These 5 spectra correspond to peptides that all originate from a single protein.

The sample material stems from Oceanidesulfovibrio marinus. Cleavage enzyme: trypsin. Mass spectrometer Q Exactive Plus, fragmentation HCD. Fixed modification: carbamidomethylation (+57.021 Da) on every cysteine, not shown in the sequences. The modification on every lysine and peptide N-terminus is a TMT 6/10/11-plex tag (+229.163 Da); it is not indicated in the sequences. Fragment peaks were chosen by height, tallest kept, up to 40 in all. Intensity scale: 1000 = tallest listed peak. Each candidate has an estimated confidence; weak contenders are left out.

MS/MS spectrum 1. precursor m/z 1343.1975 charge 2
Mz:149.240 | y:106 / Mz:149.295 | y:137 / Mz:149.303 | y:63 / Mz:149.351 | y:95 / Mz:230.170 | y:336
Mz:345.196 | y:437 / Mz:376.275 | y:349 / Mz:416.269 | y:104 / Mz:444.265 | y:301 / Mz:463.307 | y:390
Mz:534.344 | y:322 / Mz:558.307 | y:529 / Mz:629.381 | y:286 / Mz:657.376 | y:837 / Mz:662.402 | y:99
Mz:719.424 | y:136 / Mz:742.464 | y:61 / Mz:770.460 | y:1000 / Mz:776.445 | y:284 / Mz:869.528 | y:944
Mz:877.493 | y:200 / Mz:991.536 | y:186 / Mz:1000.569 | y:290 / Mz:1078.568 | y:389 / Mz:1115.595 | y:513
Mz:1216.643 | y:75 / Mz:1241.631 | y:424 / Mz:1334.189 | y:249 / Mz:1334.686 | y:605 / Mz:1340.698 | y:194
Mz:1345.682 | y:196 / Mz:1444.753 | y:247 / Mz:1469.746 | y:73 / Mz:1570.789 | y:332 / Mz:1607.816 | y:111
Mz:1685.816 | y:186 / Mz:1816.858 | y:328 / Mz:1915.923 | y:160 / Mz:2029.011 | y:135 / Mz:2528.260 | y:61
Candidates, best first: {"DVNVLVMDTEVYSNTGGQASK": 0.99}
Assigned peaks: {"770.46": "b5+", "869.53": "b6+", "657.38": "b4+", "1334.69": "precursor-NH3++", "558.31": "b3+", "1115.60": "b8+", "345.20": "b1+", "1241.63": "y10+", "463.31": "y2+", "1078.57": "y9+", "376.28": "y1+", "230.17": "cleaved tag", "1570.79": "y13+", "1816.86": "y15+", "534.34": "y3+", "444.27": "b2+", "1000.57": "b7+", "629.38": "a4+", "776.45": "y6+", "1334.19": "precursor-H2O++", "1444.75": "b11+", "877.49": "y7+", "1345.68": "b10+", "1340.70": "y11+", "1685.82": "y14+", "991.54": "y8+", "1915.92": "y16+", "719.42": "y5+", "2029.01": "y17+", "1607.82": "b12+", "416.27": "a2+", "662.40": "y4+", "1216.64": "b9+", "1469.75": "y12+", "742.46": "a5+"}

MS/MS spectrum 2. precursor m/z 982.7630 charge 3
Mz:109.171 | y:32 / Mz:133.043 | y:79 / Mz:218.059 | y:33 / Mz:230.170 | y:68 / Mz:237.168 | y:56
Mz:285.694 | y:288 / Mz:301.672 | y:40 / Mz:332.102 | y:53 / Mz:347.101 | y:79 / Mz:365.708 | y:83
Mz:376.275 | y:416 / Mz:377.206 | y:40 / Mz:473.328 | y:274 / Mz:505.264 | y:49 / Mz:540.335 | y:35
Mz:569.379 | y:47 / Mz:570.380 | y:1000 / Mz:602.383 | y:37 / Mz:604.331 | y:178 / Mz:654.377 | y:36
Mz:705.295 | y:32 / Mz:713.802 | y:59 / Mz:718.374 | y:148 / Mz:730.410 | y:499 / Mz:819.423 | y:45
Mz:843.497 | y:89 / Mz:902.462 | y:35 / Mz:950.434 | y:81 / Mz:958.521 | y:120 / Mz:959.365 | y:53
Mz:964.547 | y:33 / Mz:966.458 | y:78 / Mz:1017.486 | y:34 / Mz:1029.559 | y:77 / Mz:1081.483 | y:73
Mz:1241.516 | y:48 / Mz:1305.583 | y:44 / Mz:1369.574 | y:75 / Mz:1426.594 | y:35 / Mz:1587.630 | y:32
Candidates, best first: {"M[+15.9949]QVNTM[+15.9949]DCQGCGNCADICPPK": 0.99}
Assigned peaks: {"570.38": "y3+", "730.41": "y4+", "376.28": "y1+", "285.69": "y3++", "473.33": "y2+", "604.33": "b3+", "718.37": "b4+", "958.52": "y6+", "843.50": "y5+", "365.71": "y4++", "133.04": "imm. C(cam)", "347.10": "int. CAD", "966.46": "b6+", "1029.56": "y7+", "1369.57": "b9+", "1081.48": "b7+", "230.17": "cleaved tag", "237.17": "y2++", "332.10": "int. CGN", "505.26": "b2+", "1241.52": "b8+", "819.42": "b5+", "1305.58": "b9-CH4SO+", "377.21": "b1+", "654.38": "b4-CH4SO+", "540.34": "b3-CH4SO+", "1426.59": "b10+", "902.46": "b6-CH4SO+", "1017.49": "b7-CH4SO+", "218.06": "int. GC"}

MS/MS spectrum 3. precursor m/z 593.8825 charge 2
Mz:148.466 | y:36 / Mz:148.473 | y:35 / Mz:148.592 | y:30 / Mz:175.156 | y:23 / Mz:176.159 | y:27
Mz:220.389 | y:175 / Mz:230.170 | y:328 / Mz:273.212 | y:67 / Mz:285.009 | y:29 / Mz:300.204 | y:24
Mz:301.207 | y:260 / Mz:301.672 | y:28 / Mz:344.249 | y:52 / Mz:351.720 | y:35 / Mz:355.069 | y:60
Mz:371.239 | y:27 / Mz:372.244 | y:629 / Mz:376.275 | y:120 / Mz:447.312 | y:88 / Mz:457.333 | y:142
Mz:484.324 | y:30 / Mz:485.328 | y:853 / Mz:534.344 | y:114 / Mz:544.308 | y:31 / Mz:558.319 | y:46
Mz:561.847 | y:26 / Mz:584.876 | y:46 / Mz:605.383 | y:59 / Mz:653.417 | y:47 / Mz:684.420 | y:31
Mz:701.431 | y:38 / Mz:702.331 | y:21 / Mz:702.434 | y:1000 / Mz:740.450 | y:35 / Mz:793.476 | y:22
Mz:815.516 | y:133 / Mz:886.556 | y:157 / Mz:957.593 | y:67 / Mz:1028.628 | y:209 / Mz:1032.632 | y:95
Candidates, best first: {"AALPASAK": 0.99}
Assigned peaks: {"702.43": "y5+", "485.33": "b3+", "372.24": "b2+", "230.17": "cleaved tag", "301.21": "b1+", "886.56": "y7+", "457.33": "a3+", "815.52": "y6+", "376.28": "y1+", "534.34": "y3+", "447.31": "y2+", "273.21": "a1+", "605.38": "y4+", "344.25": "a2+", "653.42": "b5+", "584.88": "precursor-H2O++", "351.72": "y5++", "740.45": "b6+", "684.42": "y5-H2O+", "793.48": "b7-H2O+"}

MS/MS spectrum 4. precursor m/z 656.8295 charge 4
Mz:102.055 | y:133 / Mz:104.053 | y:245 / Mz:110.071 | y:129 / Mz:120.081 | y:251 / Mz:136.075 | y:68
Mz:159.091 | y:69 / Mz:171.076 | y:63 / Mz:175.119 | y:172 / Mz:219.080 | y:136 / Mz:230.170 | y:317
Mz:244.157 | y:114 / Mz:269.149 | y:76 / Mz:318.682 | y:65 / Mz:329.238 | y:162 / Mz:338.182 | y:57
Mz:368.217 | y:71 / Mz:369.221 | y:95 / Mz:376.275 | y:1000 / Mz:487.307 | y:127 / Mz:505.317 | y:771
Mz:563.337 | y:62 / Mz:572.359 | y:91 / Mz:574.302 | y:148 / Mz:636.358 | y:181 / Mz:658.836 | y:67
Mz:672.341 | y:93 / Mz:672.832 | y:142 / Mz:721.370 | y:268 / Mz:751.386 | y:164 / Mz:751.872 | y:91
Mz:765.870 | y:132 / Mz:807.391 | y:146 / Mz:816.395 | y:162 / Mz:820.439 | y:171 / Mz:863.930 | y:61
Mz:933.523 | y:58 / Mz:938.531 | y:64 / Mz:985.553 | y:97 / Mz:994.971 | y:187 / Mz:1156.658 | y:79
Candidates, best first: {"EGGTFVLNCHWTLEDMEK": 0.99}
Assigned peaks: {"376.28": "y1+", "505.32": "y2+", "230.17": "cleaved tag", "721.37": "b5+", "120.08": "imm. F", "104.05": "imm. M", "994.97": "b15++", "636.36": "y3+", "820.44": "b6+", "751.39": "y4+", "816.40": "b12++", "574.30": "b4+", "807.39": "b12-H2O++", "672.83": "b10++", "102.06": "imm. E", "765.87": "b11++", "110.07": "imm. H", "487.31": "y2-H2O+", "244.16": "y2-H2O++", "159.09": "imm. W", "318.68": "y3++", "863.93": "b13-H2O++", "933.52": "b7+"}

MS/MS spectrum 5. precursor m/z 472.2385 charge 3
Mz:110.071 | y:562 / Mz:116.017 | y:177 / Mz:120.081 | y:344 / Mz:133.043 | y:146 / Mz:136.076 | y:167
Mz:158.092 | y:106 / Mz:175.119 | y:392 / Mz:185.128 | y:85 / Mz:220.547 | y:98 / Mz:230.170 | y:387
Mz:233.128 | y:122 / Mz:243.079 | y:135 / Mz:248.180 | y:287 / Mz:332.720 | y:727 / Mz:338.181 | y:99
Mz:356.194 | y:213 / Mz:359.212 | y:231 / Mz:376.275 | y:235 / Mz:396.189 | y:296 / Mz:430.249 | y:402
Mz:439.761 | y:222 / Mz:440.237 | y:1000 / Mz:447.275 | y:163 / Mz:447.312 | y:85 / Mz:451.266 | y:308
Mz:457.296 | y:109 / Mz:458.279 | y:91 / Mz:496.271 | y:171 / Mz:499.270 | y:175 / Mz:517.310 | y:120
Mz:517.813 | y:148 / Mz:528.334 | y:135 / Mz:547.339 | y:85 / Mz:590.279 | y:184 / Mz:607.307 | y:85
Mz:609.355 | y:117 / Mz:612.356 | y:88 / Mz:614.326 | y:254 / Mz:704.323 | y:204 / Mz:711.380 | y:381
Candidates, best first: {"EACNPYYLR": 0.99}
Assigned peaks: {"430.25": "b2+", "175.12": "y1+", "230.17": "cleaved tag", "711.38": "y5+", "451.27": "y3+", "614.33": "y4+", "359.21": "b1+", "356.19": "y5++", "704.32": "b4+", "590.28": "b3+", "136.08": "imm. Y", "133.04": "imm. C(cam)", "158.09": "y1-NH3+"}

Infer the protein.
Pyruvate:ferredoxin oxidoreductase (nifJ, A0ABX6NC80).

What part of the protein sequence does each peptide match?
EACNPYYLR (230-238), AALPASAK (315-322), EGGTFVLNCHWTLEDMEK (504-521), MQVNTMDCQGCGNCADICPPK (735-755), DVNVLVMDTEVYSNTGGQASK (987-1007).

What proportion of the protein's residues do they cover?
A total of 77 of 1219 residues (6%).